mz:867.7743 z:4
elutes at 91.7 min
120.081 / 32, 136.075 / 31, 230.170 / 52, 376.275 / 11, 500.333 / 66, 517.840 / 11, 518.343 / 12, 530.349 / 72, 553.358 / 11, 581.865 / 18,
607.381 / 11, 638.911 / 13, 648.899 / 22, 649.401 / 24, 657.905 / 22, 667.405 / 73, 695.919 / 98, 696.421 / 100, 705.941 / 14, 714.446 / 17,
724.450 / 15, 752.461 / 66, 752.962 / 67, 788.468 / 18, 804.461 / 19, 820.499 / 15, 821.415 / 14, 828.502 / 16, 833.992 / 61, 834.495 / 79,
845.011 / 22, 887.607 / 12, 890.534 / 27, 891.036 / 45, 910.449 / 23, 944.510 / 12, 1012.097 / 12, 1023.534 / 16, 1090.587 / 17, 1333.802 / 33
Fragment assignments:
- F immonium, 120.08
- Y immonium, 136.08
- intact tag, 230.17
- y1, 376.28
- b5++, 500.33
- y5++, 517.84
- y5++ 13C, 518.34
- y3, 530.35
- y6++, 553.36
- b6++, 581.87
- y8++, 667.41
- b8++, 695.92
- b8++ 13C, 696.42
- b9++, 752.46
- b9++ 13C, 752.96
- y10++, 788.47
- internal PMAFK[TMT6plex], 804.46
- b10++, 833.99
- b10++ 13C, 834.50
- y11++, 845.01
- y4, 887.61
- b11++, 890.53
- b11++ 13C, 891.04
- y8, 1333.80
Potential peptides:
  [TMT6plex]-ALK[TMT6plex]LDYIDLYIIELPMAFK[TMT6plex]PGK[TMT6plex] (confidence 99%)
PTMs: a TMT 6/10/11-plex tag on the N-terminus, a TMT 6/10/11-plex tag on K3, a TMT 6/10/11-plex tag on K19 and a TMT 6/10/11-plex tag on K22; Error: -0.2 ppm; Matched intensity: 80%; Protein match: Aldo-keto reductase family 1 member D1 (Akr1d1, Q8VCX1); Order taken from the database: A1-D5, I7-D8, E13-L14, P15-M16, P20-G21

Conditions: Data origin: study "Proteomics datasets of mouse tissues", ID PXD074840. Biological source: Mus musculus. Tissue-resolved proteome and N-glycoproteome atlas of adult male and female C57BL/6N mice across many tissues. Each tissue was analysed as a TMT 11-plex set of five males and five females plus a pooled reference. The sample: strain: C57BL/6N; sex: male and female mixed in TMT set. enzyme=trypsin. Spectra were recorded on Orbitrap Exploris 240 using HCD fragmentation.